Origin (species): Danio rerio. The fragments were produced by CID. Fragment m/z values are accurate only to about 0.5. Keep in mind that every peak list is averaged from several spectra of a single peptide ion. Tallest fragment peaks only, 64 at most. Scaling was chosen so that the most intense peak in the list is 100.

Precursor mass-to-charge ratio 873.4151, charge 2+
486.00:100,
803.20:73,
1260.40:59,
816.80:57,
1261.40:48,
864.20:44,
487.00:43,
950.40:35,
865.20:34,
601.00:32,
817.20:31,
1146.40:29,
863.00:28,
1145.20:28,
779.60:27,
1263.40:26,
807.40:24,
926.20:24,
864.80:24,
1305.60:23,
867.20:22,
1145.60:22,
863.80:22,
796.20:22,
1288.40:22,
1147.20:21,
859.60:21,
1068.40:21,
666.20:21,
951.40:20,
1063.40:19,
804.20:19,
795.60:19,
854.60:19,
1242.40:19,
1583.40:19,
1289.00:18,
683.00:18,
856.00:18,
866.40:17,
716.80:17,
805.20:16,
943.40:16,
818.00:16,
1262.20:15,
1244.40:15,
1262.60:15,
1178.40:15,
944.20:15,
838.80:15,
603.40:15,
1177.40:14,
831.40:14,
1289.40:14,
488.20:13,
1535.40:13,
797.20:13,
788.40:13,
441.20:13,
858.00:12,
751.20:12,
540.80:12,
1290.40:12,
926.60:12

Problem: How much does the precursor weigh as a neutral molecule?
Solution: Applying (m/z − 1.00728) × 2 yields 1744.816 Da.

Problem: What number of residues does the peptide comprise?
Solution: The peptide has 15 residues.

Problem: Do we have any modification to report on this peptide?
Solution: No, there is none to report.

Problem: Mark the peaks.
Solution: y4 486.00; y5 +D 601.00; y7 +SD 803.20; y8 +F 950.40; y9 +L 1063.40; y10 +N 1177.40; y11 +Q 1305.60; y13 +DD 1535.40; y14++ +P 816.80; b4 441.20; b6 +QN 683.00; b7 +L 796.20; b8 +F 943.40; b10 +SD 1145.20; b11 +D 1260.40; y11-NH3 1288.40; b6-NH3 666.20; b8-NH3 926.20; b11-H2O 1242.40; p-H2O++ 864.20; y4 isotope 487.00; b7 isotope 797.20; y7 isotope 804.20; y8 isotope 951.40; b11 isotope 1261.40

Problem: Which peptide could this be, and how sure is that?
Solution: IPDDQNLFSDDPLEK - 0.99

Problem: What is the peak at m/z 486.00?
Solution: The ion at m/z 486.00 is y4, corresponding to the last 4 residues (PLEK), charge 1+.

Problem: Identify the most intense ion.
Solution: The peak at m/z 486.00 comes from y4, that is, the last 4 residues (PLEK), charge 1+.